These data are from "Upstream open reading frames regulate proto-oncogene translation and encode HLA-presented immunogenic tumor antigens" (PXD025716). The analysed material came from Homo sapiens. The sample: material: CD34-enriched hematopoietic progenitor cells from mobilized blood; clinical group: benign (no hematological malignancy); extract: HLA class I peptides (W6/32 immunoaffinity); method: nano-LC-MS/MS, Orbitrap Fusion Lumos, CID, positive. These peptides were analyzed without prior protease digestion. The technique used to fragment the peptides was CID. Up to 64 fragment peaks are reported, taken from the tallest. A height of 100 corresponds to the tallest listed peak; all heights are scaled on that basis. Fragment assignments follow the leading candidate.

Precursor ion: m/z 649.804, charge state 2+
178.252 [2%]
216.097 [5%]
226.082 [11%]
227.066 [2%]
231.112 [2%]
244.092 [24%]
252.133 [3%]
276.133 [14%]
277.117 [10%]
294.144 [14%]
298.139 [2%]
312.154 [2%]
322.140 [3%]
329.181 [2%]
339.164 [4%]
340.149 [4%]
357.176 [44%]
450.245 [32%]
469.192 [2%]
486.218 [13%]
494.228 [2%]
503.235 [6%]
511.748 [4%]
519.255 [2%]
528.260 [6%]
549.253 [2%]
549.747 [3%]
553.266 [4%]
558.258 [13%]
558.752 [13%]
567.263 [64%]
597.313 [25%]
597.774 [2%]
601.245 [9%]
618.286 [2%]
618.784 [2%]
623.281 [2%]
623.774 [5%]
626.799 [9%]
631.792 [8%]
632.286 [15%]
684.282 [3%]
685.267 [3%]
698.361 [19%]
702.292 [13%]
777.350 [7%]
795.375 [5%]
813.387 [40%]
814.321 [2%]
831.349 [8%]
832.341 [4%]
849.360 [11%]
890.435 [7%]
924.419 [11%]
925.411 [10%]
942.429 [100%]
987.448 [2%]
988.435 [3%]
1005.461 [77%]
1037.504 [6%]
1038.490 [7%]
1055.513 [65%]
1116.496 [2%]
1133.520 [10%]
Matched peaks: 216.097 [a2], 226.082 [b2-H2O], 227.066 [b2-NH3], 244.092 [b2], 276.133 [y2-H2O], 277.117 [y2-NH3], 294.144 [y2], 329.181 [a3], 339.164 [b3-H2O], 340.149 [b3-NH3], 357.176 [b3], 450.245 [y3], 469.192 [b4-NH3], 486.218 [b4], 494.228 [b8-H2O++], 503.235 [b8++], 519.255 [y8-H2O++], 528.260 [y8++], 558.258 [b9-H2O++], 558.752 [b9-NH3++], 567.263 [b9++], 597.313 [y4], 601.245 [b5], 684.282 [b6-H2O], 685.267 [b6-NH3], 698.361 [y5], 702.292 [b6], 795.375 [y6-H2O], 813.387 [y6], 831.349 [b7-H2O], 832.341 [b7-NH3], 849.360 [b7], 924.419 [y7-H2O], 925.411 [y7-NH3], 942.429 [y7], 987.448 [b8-H2O], 988.435 [b8-NH3], 1005.461 [b8], 1037.504 [y8-H2O], 1038.490 [y8-NH3], 1055.513 [y8], 1116.496 [b9-NH3], 1133.520 [b9]
Putative peptide: NEIEDTFRQF 99%
Mods: none
Calculated mass: 1297.5939 Da
Intensity explained: 89%
Bonds covered: 8 of 9
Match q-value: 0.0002
Precursor neutral mass: 1297.593 Da
Residues the ladder does not order: N1-E2